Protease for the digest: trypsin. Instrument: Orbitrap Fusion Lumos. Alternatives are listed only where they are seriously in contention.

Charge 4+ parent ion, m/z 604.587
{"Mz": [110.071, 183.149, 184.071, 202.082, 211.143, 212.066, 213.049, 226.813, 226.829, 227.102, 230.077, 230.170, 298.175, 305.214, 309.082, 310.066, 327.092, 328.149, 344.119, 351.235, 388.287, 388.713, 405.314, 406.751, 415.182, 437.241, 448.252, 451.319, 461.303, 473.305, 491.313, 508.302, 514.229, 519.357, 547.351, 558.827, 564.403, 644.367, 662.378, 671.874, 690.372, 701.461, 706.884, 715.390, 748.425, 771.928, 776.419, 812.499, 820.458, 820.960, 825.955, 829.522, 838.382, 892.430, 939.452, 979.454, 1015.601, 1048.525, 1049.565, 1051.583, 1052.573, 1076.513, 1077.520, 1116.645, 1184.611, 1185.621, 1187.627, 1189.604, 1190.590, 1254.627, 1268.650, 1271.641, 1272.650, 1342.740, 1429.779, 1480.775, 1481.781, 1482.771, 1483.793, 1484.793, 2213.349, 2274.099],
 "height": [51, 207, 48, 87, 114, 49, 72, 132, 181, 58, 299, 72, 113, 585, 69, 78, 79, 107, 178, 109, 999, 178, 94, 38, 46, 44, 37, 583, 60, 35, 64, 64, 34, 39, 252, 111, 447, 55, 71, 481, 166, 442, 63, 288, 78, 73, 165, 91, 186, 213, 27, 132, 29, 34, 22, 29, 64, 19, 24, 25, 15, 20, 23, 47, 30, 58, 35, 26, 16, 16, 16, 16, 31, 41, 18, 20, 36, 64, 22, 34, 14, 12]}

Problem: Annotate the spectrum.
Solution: 451.319 [y1 +K[+304.2071]]; 564.403 [y2 +L]; 701.461 [y3 +H]; 351.235 [y3²⁺]; 829.522 [y4 +Q]; 1015.601 [y5 +W]; 508.302 [y5²⁺]; 1116.645 [y6 +T]; 558.827 [y6²⁺]; 1342.740 [y8 +PE]; 671.874 [y8²⁺]; 448.252 [y8³⁺]; 1429.779 [y9 +S]; 715.390 [y9²⁺]; 771.928 [y10²⁺ +L]; 820.458 [y11²⁺ +P]; 230.077 [b2 +ND]; 344.119 [b3 +N]; 776.419 [b4 +K[+304.2071]]; 388.713 [b4²⁺]; 437.241 [b5²⁺ +P]; 812.499 [y4-NH3]; 406.751 [y4-NH3²⁺]; 212.066 [b2-H2O]; 213.049 [b2-NH3]; 327.092 [b3-NH3]; 202.082 [a2]; 748.425 [a4]; 183.149 [internal PL-CO]; 211.143 [internal PL]; 227.102 [internal PE]; 298.175 [internal PLS]; 328.149 [internal PET]; 415.182 [internal SPET]; 514.229 [internal PETW]; 519.357 [internal NK[+304.2071]-CO]; 547.351 [internal NK[+304.2071]]; 662.378 [internal DNK[+304.2071]]; 110.071 [imm. H]; 305.214 [tag ion]; 820.960 [y11²⁺ iso1]

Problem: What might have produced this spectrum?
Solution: NDNK[+304.2071]PLSPETWQHLK[+304.2071] [99%]